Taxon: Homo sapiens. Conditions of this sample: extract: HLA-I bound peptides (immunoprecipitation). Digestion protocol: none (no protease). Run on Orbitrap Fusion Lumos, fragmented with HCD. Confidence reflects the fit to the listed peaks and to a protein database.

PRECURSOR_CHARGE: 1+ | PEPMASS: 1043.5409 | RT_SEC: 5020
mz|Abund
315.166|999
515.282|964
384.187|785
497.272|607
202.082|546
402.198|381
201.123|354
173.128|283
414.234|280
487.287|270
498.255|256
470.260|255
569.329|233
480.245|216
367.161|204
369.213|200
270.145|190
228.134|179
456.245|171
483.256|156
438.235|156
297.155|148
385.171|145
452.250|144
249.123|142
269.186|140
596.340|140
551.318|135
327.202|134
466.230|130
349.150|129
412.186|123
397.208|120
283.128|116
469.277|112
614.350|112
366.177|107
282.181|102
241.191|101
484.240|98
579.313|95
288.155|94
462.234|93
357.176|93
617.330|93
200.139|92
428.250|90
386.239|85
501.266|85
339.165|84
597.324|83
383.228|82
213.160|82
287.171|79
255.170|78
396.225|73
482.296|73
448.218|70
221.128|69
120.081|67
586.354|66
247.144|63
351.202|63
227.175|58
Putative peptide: SISNLVFTY
Confidence: very strong
Chemical formula: C49H74N10O15 | Precursor error: +0.1 ppm | Bond coverage: 6 of 8 | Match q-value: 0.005 | Species: Homo sapiens | Measured neutral mass: 1042.534 Da | Order not fixed by the main ion series: S1-I2, T8-Y9
Peaks accounted for: 120.08 (imm F), 173.13 (a2), 201.12 (b2), 283.13 (y2), 288.16 (b3), 297.16 (internal ISN-H2O), 315.17 (internal ISN), 327.20 (internal NLV), 384.19 (b4-H2O), 385.17 (b4-NH3), 402.20 (b4), 412.19 (y3-H2O), 414.23 (internal SNLV), 428.25 (internal ISNL), 487.29 (a5), 497.27 (b5-H2O), 498.26 (b5-NH3), 515.28 (b5), 586.35 (a6), 596.34 (b6-H2O), 597.32 (b6-NH3), 614.35 (b6)